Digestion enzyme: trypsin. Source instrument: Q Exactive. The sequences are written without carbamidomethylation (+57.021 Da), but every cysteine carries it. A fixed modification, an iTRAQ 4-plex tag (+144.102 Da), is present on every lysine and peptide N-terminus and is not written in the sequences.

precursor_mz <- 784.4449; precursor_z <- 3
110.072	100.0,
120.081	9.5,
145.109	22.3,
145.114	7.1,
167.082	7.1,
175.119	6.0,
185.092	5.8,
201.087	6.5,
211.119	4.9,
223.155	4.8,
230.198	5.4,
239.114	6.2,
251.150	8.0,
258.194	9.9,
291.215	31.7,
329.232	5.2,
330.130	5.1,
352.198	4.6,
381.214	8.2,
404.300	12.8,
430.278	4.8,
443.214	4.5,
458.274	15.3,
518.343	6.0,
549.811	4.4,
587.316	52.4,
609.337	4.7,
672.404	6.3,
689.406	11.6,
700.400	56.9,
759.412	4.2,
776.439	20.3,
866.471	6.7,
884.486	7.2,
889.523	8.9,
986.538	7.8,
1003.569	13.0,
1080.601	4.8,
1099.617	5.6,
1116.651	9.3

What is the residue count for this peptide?
19 residues in total.

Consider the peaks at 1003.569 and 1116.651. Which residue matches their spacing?
The interval measures 113.082 and matches leucine or isoleucine (L/I), residue mass 113.084.

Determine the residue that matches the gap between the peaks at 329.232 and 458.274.
Gap of 129.042 observed, consistent with residue mass 129.043 for glutamate (E).

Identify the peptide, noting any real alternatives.
1. LAEELPSLTHLNLSGNNLK (0.99)

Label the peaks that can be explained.
110.072 is imm(H); 145.109 is cleaved tag; 167.082 is internal-PS-18; 185.092 is internal-PS; 201.087 is internal-AE; 211.119 is internal-TH-28; 223.155 is internal-HL-28; 230.198 is a1; 239.114 is internal-TH; 251.150 is internal-HL; 258.194 is b1; 291.215 is y1; 329.232 is b2; 330.130 is internal-AEE; 352.198 is internal-LTH; 404.300 is y2; 430.278 is a3; 443.214 is internal-AEEL; 458.274 is b3; 518.343 is y3; 587.316 is b4; 609.337 is b10-18^2+; 672.404 is a5; 689.406 is y5; 700.400 is b5; 759.412 is y6-17; 776.439 is y6; 866.471 is b7-18; 884.486 is b7; 889.523 is y7; 986.538 is y8-17; 1003.569 is y8; 1080.601 is b9-18; 1099.617 is y9-17; 1116.651 is y9

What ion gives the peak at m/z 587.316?
m/z 587.316 = b4; the first 4 residues (LAEE), charge 1+.

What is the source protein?
Acidic leucine-rich nuclear phosphoprotein 32 family member B (Anp32b, Q9EST5), residues 83 to 101.